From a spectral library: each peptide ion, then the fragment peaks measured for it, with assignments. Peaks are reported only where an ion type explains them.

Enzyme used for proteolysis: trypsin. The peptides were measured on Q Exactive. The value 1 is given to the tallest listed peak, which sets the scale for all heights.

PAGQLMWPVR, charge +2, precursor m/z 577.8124
101.071 | 0.10 [Q immonium]
104.053 | 0.06 [M immonium]
129.066 | 0.05 [internal-AG]
141.102 | 0.82 [a2]
158.093 | 0.05 [y1-NH3]
159.091 | 0.18 [W immonium]
169.097 | 0.52 [b2]
169.133 | 0.08 [internal-PV-CO]
175.119 | 0.42 [y1]
186.088 | 0.12 [internal-GQ]
197.128 | 0.09 [internal-PV]
214.156 | 0.03 [internal-QL-CO]
217.137 | 0.03 [internal-LM-CO]
226.119 | 0.26 [b3]
242.150 | 0.07 [internal-QL]
245.130 | 0.02 [internal-LM]
257.125 | 0.06 [internal-AGQ]
274.188 | 0.02 [y2]
299.171 | 0.09 [internal-GQL]
326.182 | 0.10 [a4]
337.150 | 0.02 [b4-NH3]
354.176 | 0.27 [b4]
354.216 | 0.23 [y3-NH3]
370.208 | 0.03 [internal-AGQL]
371.241 | 0.44 [y3]
439.267 | 0.08 [a5]
450.237 | 0.03 [b5-NH3]
467.262 | 0.10 [b5]
540.296 | 0.11 [y4-NH3]
557.321 | 0.40 [y4]
598.298 | 0.02 [b6]
688.361 | 0.60 [y5]
801.444 | 0.55 [y6]
912.481 | 0.05 [y7-NH3]
929.509 | 0.13 [y7]
969.498 | 0.09 [y8-NH3]
986.526 | 1.00 [y8]
1040.534 | 0.08 [y9-NH3]
1057.564 | 0.80 [y9]
ID confidence: 0.99